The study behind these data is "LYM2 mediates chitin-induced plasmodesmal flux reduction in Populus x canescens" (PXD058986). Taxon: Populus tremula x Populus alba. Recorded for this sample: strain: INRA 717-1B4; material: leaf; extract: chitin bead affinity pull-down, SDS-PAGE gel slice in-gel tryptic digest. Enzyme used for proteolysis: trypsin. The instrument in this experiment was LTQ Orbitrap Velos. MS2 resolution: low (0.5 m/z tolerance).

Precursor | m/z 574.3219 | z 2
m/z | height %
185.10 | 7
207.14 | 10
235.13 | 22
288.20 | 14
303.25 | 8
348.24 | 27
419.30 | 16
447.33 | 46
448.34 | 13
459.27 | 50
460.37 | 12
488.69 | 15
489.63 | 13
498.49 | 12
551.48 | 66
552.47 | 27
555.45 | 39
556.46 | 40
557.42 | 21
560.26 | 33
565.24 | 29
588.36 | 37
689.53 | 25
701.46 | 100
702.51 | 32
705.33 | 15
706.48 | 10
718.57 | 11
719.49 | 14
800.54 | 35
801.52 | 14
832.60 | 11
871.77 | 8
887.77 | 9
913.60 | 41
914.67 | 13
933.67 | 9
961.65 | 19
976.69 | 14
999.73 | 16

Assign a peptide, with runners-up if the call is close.
YALVLEPTNK
Estimated probability: 0.99

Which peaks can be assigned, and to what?
a2 (207.14) | b2 (235.13) | b3 (348.24) | a4 (419.30) | b4 (447.33) | b4 isotope (448.34) | y4 (459.27) | y4 isotope (460.37) | b5 (560.26) | parent-H2O++ (565.24) | y5 (588.36) | b6 (689.53) | y6 (701.46) | y6 isotope (702.51) | y7 (800.54) | y7 isotope (801.52) | y8 (913.60) | y8 isotope (914.67)

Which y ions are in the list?
y4, y5, y6, y7 and y8.